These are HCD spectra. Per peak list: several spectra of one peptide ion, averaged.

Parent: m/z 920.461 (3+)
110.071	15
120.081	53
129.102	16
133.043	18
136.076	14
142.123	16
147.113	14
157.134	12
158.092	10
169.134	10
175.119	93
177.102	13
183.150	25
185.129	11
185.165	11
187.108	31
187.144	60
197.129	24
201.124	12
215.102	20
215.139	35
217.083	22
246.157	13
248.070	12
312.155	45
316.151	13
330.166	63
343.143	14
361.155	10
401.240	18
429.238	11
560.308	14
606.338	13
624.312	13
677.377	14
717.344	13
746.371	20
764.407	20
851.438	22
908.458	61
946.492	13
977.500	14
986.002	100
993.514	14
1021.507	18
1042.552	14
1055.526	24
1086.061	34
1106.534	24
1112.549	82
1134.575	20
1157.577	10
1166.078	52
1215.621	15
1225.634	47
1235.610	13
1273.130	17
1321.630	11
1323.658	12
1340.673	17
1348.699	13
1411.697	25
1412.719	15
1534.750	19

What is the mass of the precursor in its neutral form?
Subtract 1.00728 from the m/z and multiply the result by 3: 2758.361 Da.

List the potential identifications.
ITDVC(cam)SLPLLVDADIGFGSSAFNVAR and a sodium ion in place of a proton (+21.982 Da), position not fixed by the fragments
Certainty: 0.99

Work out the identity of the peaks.
175.119 [y1] | 246.157 [y2] | 606.338 [y5] | 677.377 [y6] | 764.407 [y7] | 851.438 [y8] | 908.458 [y9] | 1055.526 [y10] | 1112.549 [y11] | 1225.634 [y12] | 1340.673 [y13] | 1411.697 [y14] | 986.002 [y19 2+] | 1042.552 [y20 2+] | 1086.061 [y21 2+] | 1166.078 [y22 2+] | 1215.621 [y23 2+] | 1273.130 [y24 2+] | 1323.658 [y25 2+] | 215.139 [b2] | 330.166 [b3] | 429.238 [b4] | 1348.699 [b12] | 1534.750 [b14] | 158.092 [y1-NH3] | 977.500 [y19-NH3 2+] | 1157.577 [y22-NH3 2+] | 197.129 [b2-H2O] | 312.155 [b3-H2O] | 187.144 [a2] | 401.240 [a4] | 187.108 [internal-DV-CO] | 201.124 [internal-SL] | 215.102 [internal-DV] | 217.083 [internal-TD] | 248.070 [internal-C(cam)S] | 316.151 [internal-TDV] | 343.143 [internal-C(cam)SL-H2O] | 361.155 [internal-C(cam)SL] | 560.308 [internal-PLLVD(na)] | 120.081 [imm. F] | 133.043 [imm. C(cam)] | 1412.719 [y14 isotope]

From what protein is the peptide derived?
2-methylisocitrate lyase (prpB, P77541), residues 74 to 99.

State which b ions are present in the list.
b2, b3, b4, b12 and b14.